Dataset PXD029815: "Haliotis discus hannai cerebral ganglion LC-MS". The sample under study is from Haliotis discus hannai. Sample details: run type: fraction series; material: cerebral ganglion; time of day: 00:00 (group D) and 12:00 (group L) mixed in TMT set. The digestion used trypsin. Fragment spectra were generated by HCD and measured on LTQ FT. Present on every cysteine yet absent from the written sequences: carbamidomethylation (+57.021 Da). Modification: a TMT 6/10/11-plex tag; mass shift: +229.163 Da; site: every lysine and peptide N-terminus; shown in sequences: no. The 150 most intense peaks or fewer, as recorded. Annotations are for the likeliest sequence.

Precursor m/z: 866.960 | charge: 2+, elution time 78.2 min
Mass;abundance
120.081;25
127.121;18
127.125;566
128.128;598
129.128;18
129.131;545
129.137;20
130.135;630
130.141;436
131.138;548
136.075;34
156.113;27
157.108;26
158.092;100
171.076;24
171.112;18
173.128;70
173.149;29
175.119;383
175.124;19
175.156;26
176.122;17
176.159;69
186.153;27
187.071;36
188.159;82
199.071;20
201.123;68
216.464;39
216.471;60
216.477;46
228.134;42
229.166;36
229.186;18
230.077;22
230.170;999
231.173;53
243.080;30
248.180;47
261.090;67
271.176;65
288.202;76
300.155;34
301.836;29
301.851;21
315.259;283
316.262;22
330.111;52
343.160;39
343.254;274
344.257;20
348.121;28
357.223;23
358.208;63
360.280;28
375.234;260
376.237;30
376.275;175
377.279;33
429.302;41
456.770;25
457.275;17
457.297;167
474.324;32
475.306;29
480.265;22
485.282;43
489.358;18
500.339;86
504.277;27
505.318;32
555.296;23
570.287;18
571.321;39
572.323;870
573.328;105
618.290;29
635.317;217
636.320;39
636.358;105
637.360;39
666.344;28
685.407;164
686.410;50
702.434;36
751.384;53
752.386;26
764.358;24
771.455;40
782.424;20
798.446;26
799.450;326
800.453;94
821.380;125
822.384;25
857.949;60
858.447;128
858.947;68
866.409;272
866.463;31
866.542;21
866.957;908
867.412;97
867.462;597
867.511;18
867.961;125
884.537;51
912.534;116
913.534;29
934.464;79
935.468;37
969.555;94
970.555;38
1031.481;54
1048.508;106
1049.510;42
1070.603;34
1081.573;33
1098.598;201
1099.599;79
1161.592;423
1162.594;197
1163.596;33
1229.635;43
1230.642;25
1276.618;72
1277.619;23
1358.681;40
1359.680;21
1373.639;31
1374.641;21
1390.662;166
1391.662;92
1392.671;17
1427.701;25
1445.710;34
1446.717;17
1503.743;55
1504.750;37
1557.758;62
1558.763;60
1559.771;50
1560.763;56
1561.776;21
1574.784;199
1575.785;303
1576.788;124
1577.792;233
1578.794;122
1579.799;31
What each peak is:
175.119 → y1 +R
288.202 → y2 +L
375.234 → y3 +S
504.277 → y4 +E
635.317 → y5 +M
764.358 → y6 +E
821.380 → y7 +G
934.464 → y8 +L
1048.508 → y9 +N
1161.592 → y10 +L
1276.618 → y11 +D
1390.662 → y12 +N
343.254 → b1 +L
457.297 → b2 +N
572.323 → b3 +D
685.407 → b4 +L
799.450 → b5 +N
912.534 → b6 +L
969.555 → b7 +G
1098.598 → b8 +E
1229.635 → b9 +M
1358.681 → b10 +E
1445.710 → b11 +S
157.108 → y1-H2O
158.092 → y1-NH3
271.176 → y2-NH3
357.223 → y3-H2O
358.208 → y3-NH3
618.290 → y5-NH3
1031.481 → y9-NH3
1373.639 → y12-NH3
555.296 → b3-NH3
782.424 → b5-NH3
1081.573 → b8-NH3
1427.701 → b11-H2O
315.259 → a1
429.302 → a2
771.455 → a5
884.537 → a6
1070.603 → a8
857.949 → precursor-H2O^2+
858.447 → precursor-NH3^2+
866.957 → precursor^2+
171.112 → int. LG
173.128 → int. SL-CO
187.071 → int. GE
201.123 → int. SL
228.134 → int. LN
230.077 → int. ND
243.080 → int. EM-H2O
261.090 → int. EM
300.155 → int. LGE
330.111 → int. MES-H2O
343.160 → int. NDL
348.121 → int. MES
230.170 → cleaved tag
127.121 → reporter
127.125 → reporter
128.128 → reporter
129.128 → reporter
129.131 → reporter
129.137 → reporter
130.135 → reporter
130.141 → reporter
131.138 → reporter
176.122 → y1 iso1
231.173 → cleaved tag iso1
316.262 → a1 iso1
344.257 → b1 iso1
376.237 → y3 iso1
573.328 → b3 iso1
636.320 → y5 iso1
686.410 → b4 iso1
800.453 → b5 iso1
822.384 → y7 iso1
858.947 → precursor-NH3^2+ iso1
867.462 → precursor^2+ iso1
867.961 → precursor^2+ iso2
913.534 → b6 iso1
935.468 → y8 iso1
970.555 → b7 iso1
1049.510 → y9 iso1
1099.599 → b8 iso1
1162.594 → y10 iso1
1163.596 → y10 iso2
1230.642 → b9 iso1
1277.619 → y11 iso1
1359.680 → b10 iso1
1374.641 → y12-NH3 iso1
1391.662 → y12 iso1
1392.671 → y12 iso2
1446.717 → b11 iso1
Sequence: LNDLNLGEMESLR
Estimated probability: 99%
Elemental formula: C70[13C]4H126N19[15N]O25S; Calculated mass: 1731.9028 Da; Explained intensity: 79%; Termini: one end was not made by the enzyme; Order taken from the database: none